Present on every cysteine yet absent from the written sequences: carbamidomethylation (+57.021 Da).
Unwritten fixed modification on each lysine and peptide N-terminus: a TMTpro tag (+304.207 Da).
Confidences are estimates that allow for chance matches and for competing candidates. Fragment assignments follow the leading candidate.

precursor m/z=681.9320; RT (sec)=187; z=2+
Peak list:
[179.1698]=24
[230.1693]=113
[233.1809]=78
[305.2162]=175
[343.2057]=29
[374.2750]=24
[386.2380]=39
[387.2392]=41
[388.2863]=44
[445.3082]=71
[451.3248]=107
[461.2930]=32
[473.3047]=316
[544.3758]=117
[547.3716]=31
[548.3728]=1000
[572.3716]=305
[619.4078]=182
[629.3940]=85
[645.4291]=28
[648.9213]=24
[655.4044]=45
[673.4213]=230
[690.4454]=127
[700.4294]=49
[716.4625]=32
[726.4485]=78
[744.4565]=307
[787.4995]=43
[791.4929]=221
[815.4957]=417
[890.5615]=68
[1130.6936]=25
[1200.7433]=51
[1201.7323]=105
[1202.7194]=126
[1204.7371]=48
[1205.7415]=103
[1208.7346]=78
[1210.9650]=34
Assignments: 451.3248 y1+, 548.3728 y2+, 619.4078 y3+, 690.4454 y4+, 791.4929 y5+, 890.5615 y6+, 473.3047 b2+, 572.3716 b3+, 673.4213 b4+, 744.4565 b5+, 815.4957 b6+, 655.4044 b4-H2O+, 726.4485 b5-H2O+, 374.2750 a1+, 445.3082 a2+, 544.3758 a3+, 645.4291 a4+, 716.4625 a5+, 787.4995 a6+, 305.2162 whole tag
Leading candidate: PAVTAAPK (fairly confident)
Mods: only the fixed ones; Chemical formula: C50[13C]14H109N11[15N]4O16; Monoisotopic mass: 1361.8528 Da; Precursor error: -2.4 ppm; Cleavages seen: 6 of 7

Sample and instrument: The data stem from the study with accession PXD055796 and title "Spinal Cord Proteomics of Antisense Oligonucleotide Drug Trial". Sample: Homo sapiens. Sample details: run type: fraction series; material: spinal cord tissue; extract: high-pH reversed-phase peptide fraction; fraction: 23. Protease: trypsin. Mass spectrometer Orbitrap Astral, fragmentation HCD.